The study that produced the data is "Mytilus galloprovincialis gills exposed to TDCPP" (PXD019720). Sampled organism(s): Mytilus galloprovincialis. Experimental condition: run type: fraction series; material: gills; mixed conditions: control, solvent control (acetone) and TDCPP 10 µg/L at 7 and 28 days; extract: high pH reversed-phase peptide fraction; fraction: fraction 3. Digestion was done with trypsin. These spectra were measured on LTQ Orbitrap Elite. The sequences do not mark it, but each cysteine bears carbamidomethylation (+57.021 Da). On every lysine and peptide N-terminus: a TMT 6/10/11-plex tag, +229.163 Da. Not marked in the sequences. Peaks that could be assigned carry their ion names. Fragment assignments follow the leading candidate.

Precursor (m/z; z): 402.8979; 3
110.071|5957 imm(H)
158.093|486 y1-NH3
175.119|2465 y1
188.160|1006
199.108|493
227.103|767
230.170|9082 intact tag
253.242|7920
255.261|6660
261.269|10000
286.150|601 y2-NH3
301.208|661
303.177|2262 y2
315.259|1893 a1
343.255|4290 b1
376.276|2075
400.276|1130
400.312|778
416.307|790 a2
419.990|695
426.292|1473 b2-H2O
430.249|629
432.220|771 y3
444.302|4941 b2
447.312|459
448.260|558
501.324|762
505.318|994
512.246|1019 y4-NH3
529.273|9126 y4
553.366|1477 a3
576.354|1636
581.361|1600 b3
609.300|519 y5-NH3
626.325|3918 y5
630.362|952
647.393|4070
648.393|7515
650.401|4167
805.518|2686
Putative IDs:
1. ITHPPEQR 99%
Molecular formula: C50[13C]4H88N15[15N]O15 | Monoisotopic mass: 1205.6720 Da | Error: -0.1 ppm | Explained intensity: 48% | Backbone bonds with an ion: 7 of 7 | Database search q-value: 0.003